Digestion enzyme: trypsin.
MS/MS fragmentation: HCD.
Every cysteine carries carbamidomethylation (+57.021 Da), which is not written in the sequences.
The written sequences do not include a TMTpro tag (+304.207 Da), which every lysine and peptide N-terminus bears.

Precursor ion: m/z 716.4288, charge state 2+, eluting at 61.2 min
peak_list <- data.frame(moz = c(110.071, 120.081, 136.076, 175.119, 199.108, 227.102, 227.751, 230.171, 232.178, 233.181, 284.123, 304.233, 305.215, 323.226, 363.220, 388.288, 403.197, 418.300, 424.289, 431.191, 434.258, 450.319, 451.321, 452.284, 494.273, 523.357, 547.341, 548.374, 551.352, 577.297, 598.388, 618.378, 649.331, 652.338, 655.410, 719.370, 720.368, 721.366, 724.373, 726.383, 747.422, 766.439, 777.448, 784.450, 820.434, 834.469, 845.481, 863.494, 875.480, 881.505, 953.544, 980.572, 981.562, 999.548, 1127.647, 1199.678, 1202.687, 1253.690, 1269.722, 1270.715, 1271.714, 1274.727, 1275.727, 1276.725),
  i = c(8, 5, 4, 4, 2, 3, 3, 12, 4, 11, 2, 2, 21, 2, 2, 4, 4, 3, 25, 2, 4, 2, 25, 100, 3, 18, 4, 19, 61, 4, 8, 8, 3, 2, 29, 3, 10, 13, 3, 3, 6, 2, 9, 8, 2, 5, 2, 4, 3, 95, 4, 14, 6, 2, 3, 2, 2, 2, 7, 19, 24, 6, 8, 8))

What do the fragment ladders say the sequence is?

The precursor appears at m/z 716.4288 with charge 2+; its neutral mass is 1430.843 Da.

Starting from water plus a proton (19.018), the y series reads from the C-terminus:
y1 451.321: +432.303 = K(+304.21)
y2 598.388: +147.067 = F
y3 655.410: +57.022 = G
y4 784.450: +129.040 = E
y5 881.505: +97.055 = P
y6 980.572: +99.067 = V
From: last y ion; to: whole peptide (MH+); difference: 451.28 = F with the terminal +304.21

Here is the b series, read from the N-terminus and starting from a proton (1.007):
b1 452.284: +451.277 = F with the terminal +304.21
b2 551.352: +99.068 = V
b4 777.448: +226.096 = maybe E + P; order not shown
b5 834.469: +57.021 = G
Last b -> MH+ - H2O (whole peptide): 579.37 = maybe F + K(+304.21); order not shown

Calculated mass 1430.842 Da; matched peptide FVPEGFK.

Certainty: almost certain
Ions assigned: 120.081 is immonium F; 199.108 is int(PE-CO); 227.102 is int(PE); 284.123 is int(PEG); 305.215 is intact tag; 424.289 is a1; 431.191 is int(PEGF); 451.321 is y1; 452.284 is b1; 523.357 is a2; 551.352 is b2; 598.388 is y2; 655.410 is y3; 766.439 is y4-H2O; 777.448 is b4; 784.450 is y4; 834.469 is b5; 863.494 is y5-H2O; 881.505 is y5; 980.572 is y6